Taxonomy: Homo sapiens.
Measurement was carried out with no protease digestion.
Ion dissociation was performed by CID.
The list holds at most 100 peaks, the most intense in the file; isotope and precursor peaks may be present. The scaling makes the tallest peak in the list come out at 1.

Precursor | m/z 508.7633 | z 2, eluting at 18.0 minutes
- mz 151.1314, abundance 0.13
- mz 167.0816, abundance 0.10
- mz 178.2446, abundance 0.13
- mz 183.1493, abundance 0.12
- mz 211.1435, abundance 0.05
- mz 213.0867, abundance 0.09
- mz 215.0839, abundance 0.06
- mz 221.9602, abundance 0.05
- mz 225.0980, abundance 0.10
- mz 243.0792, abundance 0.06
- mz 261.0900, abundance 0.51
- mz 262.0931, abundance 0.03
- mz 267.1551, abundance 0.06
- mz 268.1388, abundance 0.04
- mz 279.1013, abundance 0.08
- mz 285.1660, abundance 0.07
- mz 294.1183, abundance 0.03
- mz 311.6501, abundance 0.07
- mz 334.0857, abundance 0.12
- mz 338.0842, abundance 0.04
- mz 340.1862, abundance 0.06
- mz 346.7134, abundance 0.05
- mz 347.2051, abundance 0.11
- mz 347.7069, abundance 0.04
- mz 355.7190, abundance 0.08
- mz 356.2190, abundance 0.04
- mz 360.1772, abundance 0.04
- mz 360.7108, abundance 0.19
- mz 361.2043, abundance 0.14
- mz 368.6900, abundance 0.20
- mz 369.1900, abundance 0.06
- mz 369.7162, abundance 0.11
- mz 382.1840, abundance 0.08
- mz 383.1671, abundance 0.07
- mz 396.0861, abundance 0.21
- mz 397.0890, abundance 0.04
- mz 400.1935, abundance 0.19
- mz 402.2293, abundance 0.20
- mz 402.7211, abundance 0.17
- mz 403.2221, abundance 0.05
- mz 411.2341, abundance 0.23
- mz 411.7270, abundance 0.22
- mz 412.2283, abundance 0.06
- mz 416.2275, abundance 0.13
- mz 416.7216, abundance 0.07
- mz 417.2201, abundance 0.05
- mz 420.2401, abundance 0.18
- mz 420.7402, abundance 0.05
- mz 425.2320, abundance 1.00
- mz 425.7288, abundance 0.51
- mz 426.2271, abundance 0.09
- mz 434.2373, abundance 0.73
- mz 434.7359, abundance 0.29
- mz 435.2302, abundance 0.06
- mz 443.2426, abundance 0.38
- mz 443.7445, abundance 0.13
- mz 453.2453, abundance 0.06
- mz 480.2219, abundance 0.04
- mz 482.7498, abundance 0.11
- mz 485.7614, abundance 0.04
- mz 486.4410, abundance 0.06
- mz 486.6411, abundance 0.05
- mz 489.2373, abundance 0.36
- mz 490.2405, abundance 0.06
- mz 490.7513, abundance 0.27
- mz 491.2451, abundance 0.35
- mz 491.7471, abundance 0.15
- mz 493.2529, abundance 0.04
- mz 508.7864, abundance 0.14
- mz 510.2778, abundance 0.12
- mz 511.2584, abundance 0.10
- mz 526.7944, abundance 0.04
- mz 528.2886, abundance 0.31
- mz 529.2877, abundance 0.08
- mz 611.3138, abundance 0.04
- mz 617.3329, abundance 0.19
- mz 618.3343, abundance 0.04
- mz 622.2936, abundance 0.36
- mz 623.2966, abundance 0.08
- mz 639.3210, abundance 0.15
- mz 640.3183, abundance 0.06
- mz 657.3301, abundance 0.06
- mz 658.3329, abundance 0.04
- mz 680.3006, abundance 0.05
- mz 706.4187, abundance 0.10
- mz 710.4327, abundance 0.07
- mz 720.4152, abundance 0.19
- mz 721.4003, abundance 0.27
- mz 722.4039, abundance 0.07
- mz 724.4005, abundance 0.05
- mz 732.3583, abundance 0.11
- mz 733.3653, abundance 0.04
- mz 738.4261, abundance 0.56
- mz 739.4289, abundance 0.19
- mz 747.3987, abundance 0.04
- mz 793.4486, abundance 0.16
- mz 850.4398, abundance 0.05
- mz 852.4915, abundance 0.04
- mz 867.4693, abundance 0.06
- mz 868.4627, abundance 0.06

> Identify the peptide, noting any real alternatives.
1. QRDKPIEM (99%)

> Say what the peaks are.
b7-H2O^2+ (425.23); b7^2+ (434.24); b6 (738.43); y2-H2O (261.09); y4 (489.24); b4 (528.29); b7^2+ iso1 (434.74); b6-NH3 (721.40); b6-H2O^2+ (360.71); b6-H2O (720.42); b6 iso1 (739.43); y5 (617.33); b3 (400.19); b6-NH3^2+ (361.20); internal PI-CO (183.15); b6^2+ (369.72); y6 (732.36); b4-NH3 (511.26); b3-H2O (382.18); b4 iso1 (529.29); y2 (279.10); b2 (285.17); a6 (710.43); b3-NH3 (383.17); b6-NH3 iso1 (722.40); y4 iso1 (490.24); b2-H2O (267.16); internal PIE (340.19); b7 (867.47); internal PI (211.14); b7-NH3 (850.44); y5 iso1 (618.33); y6 iso1 (733.37); b2-NH3 (268.14); y2-H2O iso1 (262.09)
Looks chimeric with: SHSSVILKM(ox)/2 at m/z 509.27, with b2 (225.10); b6 (611.31); y6 (706.42); b7 (724.40); y7 (793.45); b8 (852.49)